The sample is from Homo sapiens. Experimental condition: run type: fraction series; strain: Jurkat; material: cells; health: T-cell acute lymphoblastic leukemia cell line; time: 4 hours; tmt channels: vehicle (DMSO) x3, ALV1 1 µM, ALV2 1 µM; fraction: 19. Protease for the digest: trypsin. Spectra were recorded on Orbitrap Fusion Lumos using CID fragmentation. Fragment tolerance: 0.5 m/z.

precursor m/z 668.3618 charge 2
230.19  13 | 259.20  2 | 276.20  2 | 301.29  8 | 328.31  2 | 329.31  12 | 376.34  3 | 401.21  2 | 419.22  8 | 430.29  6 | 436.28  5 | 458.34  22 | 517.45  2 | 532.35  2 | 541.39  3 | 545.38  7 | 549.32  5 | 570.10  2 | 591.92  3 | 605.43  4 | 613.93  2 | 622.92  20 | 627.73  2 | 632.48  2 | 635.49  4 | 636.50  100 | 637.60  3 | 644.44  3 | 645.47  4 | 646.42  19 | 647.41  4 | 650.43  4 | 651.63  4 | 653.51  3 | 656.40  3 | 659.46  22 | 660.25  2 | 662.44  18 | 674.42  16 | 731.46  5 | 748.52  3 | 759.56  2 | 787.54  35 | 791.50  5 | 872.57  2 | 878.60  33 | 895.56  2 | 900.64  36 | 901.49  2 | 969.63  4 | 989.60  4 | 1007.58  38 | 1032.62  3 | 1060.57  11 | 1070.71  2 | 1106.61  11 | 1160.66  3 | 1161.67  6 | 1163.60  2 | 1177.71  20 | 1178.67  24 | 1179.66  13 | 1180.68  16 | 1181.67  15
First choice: [TMT6plex]-VESELLC[Carbamidomethyl]TR
Match confidence: 99%
Runners-up: none found
Modified residues: a TMT 6/10/11-plex tag on the N-terminus and carbamidomethylation on C7
Calculated monoisotopic mass: 1334.7067 Da
Precursor mass error: +1.8 ppm
Share of listed intensity explained: 53%
Cleavages seen: 8 of 8
Protein match: Zinc finger protein Gfi-1 (GFI1, Q99684)
Residues: 239-247
Residues the ladder does not order: none
Peak annotations:
259.20: y2-17
276.20: y2
301.29: a1
329.31: b1
419.22: y3-17
430.29: a2
436.28: y3
458.34: b2
517.45: a3
532.35: y4-17
545.38: b3
549.32: y4
644.44: y5-18
645.47: y5-17
646.42: a4
656.40: b4-18
659.46: precursor-18^2+
662.44: y5
674.42: b4
787.54: b5
791.50: y6
878.60: y7
900.64: b6
901.49: b6 isotope
989.60: y8-18
1007.58: y8
1032.62: a7
1060.57: b7
1161.67: b8